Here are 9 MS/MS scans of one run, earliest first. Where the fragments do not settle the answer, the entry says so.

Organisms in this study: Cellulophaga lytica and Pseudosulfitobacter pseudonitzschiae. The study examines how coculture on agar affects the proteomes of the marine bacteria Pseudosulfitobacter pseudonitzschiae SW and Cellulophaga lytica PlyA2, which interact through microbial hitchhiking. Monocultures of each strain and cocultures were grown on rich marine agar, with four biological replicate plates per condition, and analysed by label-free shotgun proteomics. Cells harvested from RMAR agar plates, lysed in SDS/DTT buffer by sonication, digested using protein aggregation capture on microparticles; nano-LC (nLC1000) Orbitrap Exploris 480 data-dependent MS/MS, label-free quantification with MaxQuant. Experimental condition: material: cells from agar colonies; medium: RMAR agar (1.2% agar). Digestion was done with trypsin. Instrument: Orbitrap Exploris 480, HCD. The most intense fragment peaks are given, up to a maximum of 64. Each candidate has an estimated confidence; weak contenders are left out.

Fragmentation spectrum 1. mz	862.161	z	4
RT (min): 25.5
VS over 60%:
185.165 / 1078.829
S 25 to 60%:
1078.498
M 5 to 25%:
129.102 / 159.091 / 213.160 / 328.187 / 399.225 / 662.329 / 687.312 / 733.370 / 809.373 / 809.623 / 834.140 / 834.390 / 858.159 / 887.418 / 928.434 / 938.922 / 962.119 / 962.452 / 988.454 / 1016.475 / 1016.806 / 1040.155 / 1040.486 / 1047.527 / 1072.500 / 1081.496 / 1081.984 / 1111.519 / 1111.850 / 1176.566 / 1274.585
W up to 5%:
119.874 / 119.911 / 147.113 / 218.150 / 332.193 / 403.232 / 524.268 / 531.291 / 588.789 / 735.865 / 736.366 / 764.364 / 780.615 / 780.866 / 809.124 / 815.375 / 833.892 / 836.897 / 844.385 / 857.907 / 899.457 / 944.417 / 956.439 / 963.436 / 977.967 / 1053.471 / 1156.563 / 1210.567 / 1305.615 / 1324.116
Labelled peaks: y1-H2O 129.102, y1 147.113, imm. W 159.091, a2 185.165, b2 213.160, y2 218.150, b3 328.187, y3 332.193, b4 399.225, y4 403.232, y10++ 524.268, y5 531.291, y11++ 588.789, y6 662.329, y7 733.370, b13++ 735.865, b13++ 13C 736.366, y29++++ 809.124, y29++++ 13C 809.373, y29++++ 13C2 809.623, y30++++ 833.892, y30++++ 13C 834.140, y30++++ 13C2 834.390, b15++ 836.897, parent-NH3++++ 857.907, parent-NH3++++ 13C 858.159, y16++ 887.418, b8 899.457, y25+++ 928.434, y17++ 938.922, y26+++ 962.119, y26+++ 13C 962.452, b18++ 977.967, y18++ 988.454, y27+++ 1016.475, y27+++ 13C 1016.806, y28+++ 1040.155, y28+++ 13C 1040.486, y10 1047.527, y29+++ 1078.498, y29+++ 13C 1078.829, y20++ 1081.496, y30+++ 1111.519, y30+++ 13C 1111.850, b10 1156.563, y11 1176.566, y12 1305.615
First choice: LVDAYTHVQEKGEVCPANWEEGKEAMQANAK
Assignment confidence: highly likely, 90%
Alternatives: n/a
Protein: Thioredoxin peroxidase (Celly_3027, F0RCW2)
Location: 173-203

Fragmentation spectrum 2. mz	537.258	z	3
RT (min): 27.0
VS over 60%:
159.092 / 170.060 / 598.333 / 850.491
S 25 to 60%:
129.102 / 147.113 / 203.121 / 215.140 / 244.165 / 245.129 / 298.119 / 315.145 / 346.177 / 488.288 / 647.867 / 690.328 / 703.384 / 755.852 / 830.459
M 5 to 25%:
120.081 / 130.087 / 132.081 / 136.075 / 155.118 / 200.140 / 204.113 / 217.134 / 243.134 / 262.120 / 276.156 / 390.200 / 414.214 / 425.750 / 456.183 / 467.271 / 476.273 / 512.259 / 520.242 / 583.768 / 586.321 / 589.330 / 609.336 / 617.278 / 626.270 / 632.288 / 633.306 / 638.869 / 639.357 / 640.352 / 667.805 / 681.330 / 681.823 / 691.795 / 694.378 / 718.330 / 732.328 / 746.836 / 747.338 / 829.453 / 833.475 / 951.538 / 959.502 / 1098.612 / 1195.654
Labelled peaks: y1-H2O 129.102, y1-NH3 130.087, y1 147.113, a2 203.121, y2 276.156, y12++ 583.768, y6 586.321, y13++ 633.306, y14-H2O++ 681.330, y14++ 690.328, y15-H2O++ 746.836, y15-NH3++ 747.338, y15++ 755.852
First choice: VMNVSVGGELPAAAEK + a calcium ion in place of two protons (+37.947 Da) (site open)
Assignment confidence: about even, 40%
Alternatives: something unlisted [about even, 60%]

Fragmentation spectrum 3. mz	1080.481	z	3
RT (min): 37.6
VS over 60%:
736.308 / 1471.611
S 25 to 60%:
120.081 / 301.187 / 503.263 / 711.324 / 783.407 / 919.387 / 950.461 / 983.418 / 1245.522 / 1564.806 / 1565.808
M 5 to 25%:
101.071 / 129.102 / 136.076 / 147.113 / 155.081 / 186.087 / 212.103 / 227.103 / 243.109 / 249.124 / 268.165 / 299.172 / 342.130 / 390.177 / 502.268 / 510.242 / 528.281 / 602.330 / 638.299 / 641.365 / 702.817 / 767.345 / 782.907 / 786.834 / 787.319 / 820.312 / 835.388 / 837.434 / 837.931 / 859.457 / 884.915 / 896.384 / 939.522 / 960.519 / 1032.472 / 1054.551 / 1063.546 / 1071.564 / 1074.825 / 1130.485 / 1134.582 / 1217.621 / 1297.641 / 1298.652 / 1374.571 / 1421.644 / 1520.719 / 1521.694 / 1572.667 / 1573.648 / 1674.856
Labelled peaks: imm. Q 101.071, imm. F 120.081, y1-H2O 129.102, y1 147.113, internal GQ 186.087, internal PE 227.103, b3 243.109, internal FT 249.124, internal PED 342.130, b4 390.177, b5 503.263, y4 510.242, b6 602.330, y5 638.299, b13-NH3++ 702.817, b13++ 711.324, y12++ 736.308, y6 767.345, y13++ 786.834, b16++ 884.915, y7 896.384, b9 960.519, y8 983.418, y9 1130.485, y10 1245.522, y11 1374.571, b13 1421.644, y12 1471.611, b14 1520.719, y13 1572.667
First choice: GGQFLVKETNCEDVFTPEDFSEEQTMMK
Assignment confidence: highly likely, 90%
Alternatives: n/a
Protein: Butyryl-CoA dehydrogenase (Celly_2543, F0RIL6)
Location: 11-38

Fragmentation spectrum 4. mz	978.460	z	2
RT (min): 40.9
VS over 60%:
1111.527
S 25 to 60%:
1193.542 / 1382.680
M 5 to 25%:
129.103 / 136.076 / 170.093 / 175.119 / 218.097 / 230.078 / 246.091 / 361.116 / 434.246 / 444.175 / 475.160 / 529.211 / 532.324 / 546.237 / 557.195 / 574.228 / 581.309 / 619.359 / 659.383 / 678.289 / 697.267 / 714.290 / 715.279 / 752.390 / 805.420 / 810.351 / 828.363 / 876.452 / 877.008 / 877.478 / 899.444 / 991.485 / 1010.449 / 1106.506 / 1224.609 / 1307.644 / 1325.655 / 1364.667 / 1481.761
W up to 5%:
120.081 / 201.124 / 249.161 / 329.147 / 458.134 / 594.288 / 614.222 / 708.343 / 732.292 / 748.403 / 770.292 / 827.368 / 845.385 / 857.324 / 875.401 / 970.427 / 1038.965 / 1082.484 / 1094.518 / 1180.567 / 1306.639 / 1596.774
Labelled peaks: imm. F 120.081, y1-H2O 129.103, a2 218.097, internal DN 230.078, b2 246.091, internal DNV 329.147, b3 361.116, y3 434.246, b4-NH3 458.134, b4 475.160, a5 546.237, b5-NH3 557.195, b5 574.228, y4 581.309, b6-NH3 614.222, internal PDFGNF 678.289, b7-H2O 714.290, b7-NH3 715.279, b7 732.292, y6 752.390, b8-H2O 827.368, b8-NH3 828.363, b8 845.385, y7 899.444, y9 1111.527, y10 1224.609, y11-H2O 1307.644, y11 1325.655, y12-H2O 1364.667, y12 1382.680, y13 1481.761
First choice: NMDNVGTLPDFGNFC[+71.0371]IK
Assignment confidence: highly likely, 90%
Alternatives: n/a
Protein: Xylose isomerase domain-containing protein TIM barrel (Celly_1666, F0RAT4)
Location: 222-238

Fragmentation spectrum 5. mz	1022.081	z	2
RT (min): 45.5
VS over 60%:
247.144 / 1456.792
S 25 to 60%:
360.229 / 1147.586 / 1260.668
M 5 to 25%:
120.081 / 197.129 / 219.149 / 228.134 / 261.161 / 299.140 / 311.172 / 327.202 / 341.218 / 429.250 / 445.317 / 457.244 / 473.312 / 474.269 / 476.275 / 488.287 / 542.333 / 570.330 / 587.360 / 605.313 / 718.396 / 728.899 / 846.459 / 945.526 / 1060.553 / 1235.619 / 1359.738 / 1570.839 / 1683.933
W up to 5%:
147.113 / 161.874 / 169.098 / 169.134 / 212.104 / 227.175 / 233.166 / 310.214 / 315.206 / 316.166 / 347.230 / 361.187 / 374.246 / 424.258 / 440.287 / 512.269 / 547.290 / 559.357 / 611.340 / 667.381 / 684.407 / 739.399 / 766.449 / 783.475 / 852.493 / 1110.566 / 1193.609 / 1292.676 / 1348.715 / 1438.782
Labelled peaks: imm. F 120.081, y1 147.113, internal PV-CO 169.134, internal PV 197.129, internal NP 212.104, a2 219.149, internal IL 227.175, internal LN 228.134, internal FI-CO 233.166, b2 247.144, internal FI 261.161, internal PVL 310.214, internal NPV 311.172, internal ILN 341.218, y3 347.230, b3 360.229, internal FIL 374.246, internal LNPV 424.258, a4 445.317, b4 473.312, y4 476.275, internal FILN 488.287, internal PVLSD 512.269, a5 559.357, b5-NH3 570.330, b5 587.360, y5 605.313, internal PVLSDV 611.340, b6-NH3 667.381, b6 684.407, y6 718.396, y13++ 728.899, b7-NH3 766.449, b7 783.475, y7 846.459, y8 945.526, y9 1060.553, y10 1147.586, y11 1260.668, y12 1359.738, y13-H2O 1438.782, y13 1456.792, y14 1570.839, y15 1683.933
First choice: VFILNPVLSDVQIEETVK
Assignment confidence: highly likely, 90%
Alternatives: n/a
Protein: Small ribosomal subunit protein bS6 (rpsF, F0RHN7)
Location: 7-24

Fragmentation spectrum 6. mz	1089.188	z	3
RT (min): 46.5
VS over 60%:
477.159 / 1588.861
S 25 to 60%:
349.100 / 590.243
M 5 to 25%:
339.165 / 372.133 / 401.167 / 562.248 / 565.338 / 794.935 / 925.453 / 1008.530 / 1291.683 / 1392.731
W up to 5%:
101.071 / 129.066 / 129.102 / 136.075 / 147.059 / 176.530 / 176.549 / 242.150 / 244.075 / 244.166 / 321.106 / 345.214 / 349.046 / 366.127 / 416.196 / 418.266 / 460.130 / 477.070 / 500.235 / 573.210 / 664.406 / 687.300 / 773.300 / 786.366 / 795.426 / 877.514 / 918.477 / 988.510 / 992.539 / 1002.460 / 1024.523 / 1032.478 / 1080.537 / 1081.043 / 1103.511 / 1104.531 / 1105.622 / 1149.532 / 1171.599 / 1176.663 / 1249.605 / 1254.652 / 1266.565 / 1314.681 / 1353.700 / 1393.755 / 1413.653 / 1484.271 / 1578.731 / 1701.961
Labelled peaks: y1-H2O 129.102, imm. Y 136.075, y2 244.166, y3 345.214, b10 1008.530, y9 1032.478, y10 1103.511, y20-NH3++ 1149.532, y11 1266.565, y12 1413.653
First choice: GSYAVFTKPGESSWEIIFYADTNNWGTPK
Assignment confidence: more likely than not, 80%
Alternatives: something unlisted [less likely, 20%]

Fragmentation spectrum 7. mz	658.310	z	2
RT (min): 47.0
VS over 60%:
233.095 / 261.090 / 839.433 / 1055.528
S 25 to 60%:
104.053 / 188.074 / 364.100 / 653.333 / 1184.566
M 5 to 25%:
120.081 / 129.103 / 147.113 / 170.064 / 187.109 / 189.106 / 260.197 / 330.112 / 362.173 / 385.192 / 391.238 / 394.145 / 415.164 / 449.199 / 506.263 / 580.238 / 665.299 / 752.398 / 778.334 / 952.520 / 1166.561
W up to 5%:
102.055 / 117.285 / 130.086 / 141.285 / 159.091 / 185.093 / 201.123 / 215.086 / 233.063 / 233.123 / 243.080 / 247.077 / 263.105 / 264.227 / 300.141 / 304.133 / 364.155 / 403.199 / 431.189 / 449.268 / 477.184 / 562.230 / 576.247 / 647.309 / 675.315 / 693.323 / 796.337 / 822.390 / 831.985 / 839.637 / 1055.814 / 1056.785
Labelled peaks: imm. E 102.055, imm. M 104.053, imm. F 120.081, y1-H2O 129.103, y1-NH3 130.086, y1 147.113, internal SV 187.109, internal IS 201.123, a2 233.095, b2-H2O 243.080, internal DM 247.077, y2 260.197, b2 261.090, internal FD 263.105, internal CIS 304.133, internal VFD 362.173, b3 364.100, y3 391.238, internal FDM 394.145, internal CISV 403.199, b4 477.184, y4 506.263, y5 653.333, y6 752.398, y7 839.433, y8 952.520, y9 1055.528, y10-H2O 1166.561, y10 1184.566
First choice: MECISVFDMLK
Assignment confidence: highly likely, 90%
Alternatives: n/a
Protein: L-serine dehydratase (Celly_2679, F0RAD3)
Location: 1-11

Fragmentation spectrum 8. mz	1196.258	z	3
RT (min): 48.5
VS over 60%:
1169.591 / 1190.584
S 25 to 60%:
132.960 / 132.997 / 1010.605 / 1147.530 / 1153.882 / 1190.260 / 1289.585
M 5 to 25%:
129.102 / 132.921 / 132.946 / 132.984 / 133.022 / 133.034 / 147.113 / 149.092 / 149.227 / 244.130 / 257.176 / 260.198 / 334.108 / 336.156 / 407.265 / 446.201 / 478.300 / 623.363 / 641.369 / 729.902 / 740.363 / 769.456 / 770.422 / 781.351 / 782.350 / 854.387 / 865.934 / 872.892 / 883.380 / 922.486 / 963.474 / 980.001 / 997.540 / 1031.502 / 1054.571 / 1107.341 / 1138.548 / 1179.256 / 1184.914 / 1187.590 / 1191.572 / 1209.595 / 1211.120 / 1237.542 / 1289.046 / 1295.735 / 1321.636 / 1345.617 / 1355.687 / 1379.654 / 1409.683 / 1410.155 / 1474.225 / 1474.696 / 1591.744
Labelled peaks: y1-H2O 129.102, y1 147.113, y2 260.198, y3 407.265, y4 478.300, b6-H2O 623.363, b6 641.369, y13++ 729.902, y6 769.456, b7 770.422, b16++ 883.380, y17++ 980.001, b9 997.540, y9 1010.605, b10 1054.571, b11 1169.591, parent-H2O+++ 1190.260, parent-NH3+++ 1190.584, y21++ 1209.595, y12 1295.735, b12 1355.687
First choice: GSLNRIENLGDWSADDLSYYGLDGAIKYAFLK with a sodium ion in place of a proton (+21.982 Da) (unlocalised)
Assignment confidence: highly likely, 90%
Alternatives: n/a
Protein: OmpA/MotB domain protein (Celly_1243, F0RGP2)
Location: 91-122

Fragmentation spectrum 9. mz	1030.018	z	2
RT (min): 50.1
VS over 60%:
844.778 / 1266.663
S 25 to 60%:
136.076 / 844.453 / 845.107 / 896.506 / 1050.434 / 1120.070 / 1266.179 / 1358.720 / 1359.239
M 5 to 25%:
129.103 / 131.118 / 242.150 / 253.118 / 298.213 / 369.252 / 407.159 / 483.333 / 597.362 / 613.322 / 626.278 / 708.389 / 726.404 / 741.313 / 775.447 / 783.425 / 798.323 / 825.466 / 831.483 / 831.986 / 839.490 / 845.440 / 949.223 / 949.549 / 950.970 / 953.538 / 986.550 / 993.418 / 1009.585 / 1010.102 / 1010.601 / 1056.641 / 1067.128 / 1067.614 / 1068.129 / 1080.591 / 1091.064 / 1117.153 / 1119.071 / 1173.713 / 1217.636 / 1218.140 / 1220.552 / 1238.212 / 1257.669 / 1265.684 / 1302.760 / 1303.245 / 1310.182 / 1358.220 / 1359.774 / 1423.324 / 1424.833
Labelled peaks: imm. Y 136.076, y2 253.118, b3 298.213, y4-H2O 407.159, b6 597.362, b7-H2O 708.389, b7 726.404, b8 839.490, b9 896.506, y10 993.418, b10 1009.585, y11 1050.434, y13 1220.552
First choice: LAILADELGLGPEDGGIGDYA
Assignment confidence: highly likely, 90%
Alternatives: n/a
Protein: Gliding motility-associated lipoprotein GldK (Celly_0759, F0RCB4)
Location: 98-118